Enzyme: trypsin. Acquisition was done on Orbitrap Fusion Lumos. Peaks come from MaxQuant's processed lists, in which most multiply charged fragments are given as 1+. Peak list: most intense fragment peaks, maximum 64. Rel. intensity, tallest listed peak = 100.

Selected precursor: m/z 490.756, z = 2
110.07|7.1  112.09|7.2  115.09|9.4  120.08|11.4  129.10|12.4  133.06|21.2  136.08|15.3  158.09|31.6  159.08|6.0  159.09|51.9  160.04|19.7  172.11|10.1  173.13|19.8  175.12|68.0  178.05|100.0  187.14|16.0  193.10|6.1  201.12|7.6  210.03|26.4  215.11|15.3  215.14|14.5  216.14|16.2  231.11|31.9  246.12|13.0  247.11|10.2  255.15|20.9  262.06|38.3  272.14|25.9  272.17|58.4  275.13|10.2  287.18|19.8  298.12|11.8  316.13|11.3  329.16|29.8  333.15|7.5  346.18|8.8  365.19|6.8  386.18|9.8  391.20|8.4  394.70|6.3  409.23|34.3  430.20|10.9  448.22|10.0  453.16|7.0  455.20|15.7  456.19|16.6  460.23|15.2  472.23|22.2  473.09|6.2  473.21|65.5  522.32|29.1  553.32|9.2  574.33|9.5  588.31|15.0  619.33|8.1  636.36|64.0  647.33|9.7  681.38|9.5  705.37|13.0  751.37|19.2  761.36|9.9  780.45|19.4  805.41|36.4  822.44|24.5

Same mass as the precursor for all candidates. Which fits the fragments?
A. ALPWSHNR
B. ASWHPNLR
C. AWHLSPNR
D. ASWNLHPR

Option D.

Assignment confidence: 99%
Marked peaks: {"y1": 175.12, "y5": 636.36, "y2": 272.17, "Imm-W": 159.09, "y6-NH3": 805.41, "y3": 409.23, "y1-NH3": 158.09, "y4": 522.32, "y6": 822.44, "y2-NH3": 255.15, "y5-NH3": 619.33, "Imm-R-NH3": 112.09, "Imm-H": 110.07, "int(NLH)": 365.19, "b7-H2O^2+": 394.70, "b2": 159.08}